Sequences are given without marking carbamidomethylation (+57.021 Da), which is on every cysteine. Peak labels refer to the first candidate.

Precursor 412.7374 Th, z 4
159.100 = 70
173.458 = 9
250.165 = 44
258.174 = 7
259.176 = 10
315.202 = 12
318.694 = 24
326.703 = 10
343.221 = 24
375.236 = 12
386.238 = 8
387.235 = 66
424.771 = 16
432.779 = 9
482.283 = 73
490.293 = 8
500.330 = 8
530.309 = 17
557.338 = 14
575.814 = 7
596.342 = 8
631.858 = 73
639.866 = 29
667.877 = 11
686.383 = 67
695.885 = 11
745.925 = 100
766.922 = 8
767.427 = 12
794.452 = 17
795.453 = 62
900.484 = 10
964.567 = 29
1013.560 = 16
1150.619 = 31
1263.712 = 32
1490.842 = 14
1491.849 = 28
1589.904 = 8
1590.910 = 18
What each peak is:
z1 +R: 159.100
z2 +R: 315.202
z3 +A: 386.238
z4 2+ +I: 250.165
z5 2+ +H: 318.694
z6 2+ +L: 375.236
z7 2+ +V: 424.771
z8 2+ +D: 482.283
z10 2+ +VE: 596.342
z11 2+ +A: 631.858
z12 2+ +Q: 695.885
z14 2+ +AA: 766.922
c3 +VAA: 259.176
c4 +Q: 387.235
c6 +AV: 557.338
c7 +E: 686.383
c9 +DV: 900.484
c10 +L: 1013.560
c11 +H: 1150.619
c11 2+: 575.814
c12 +I: 1263.712
c13 2+ +A: 667.877
c14 +R: 1490.842
c14 2+: 745.925
z4+H: 500.330
z8+H: 964.567
z14 2+ 13C: 767.427
Match: VAAQAVEDVLHIARR
Assignment confidence: 99%
Mods: none
Chemical formula: C71H122N24O21
Calculated mass: 1646.9216 Da
Precursor mass error: -0.7 ppm
Intensity explained: 76%
Bond coverage: 13 of 14
Order taken from the database: none

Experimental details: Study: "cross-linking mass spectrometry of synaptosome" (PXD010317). organism=Mus musculus. The sample: run type: fraction series; strain: C57BL/6; material: hippocampus; extract: synaptosome fraction; treatment: DSSO cross-linking; fraction: SCX fraction 18. enzyme=trypsin. Fragment spectra were generated by ETD and measured on LTQ Orbitrap Elite.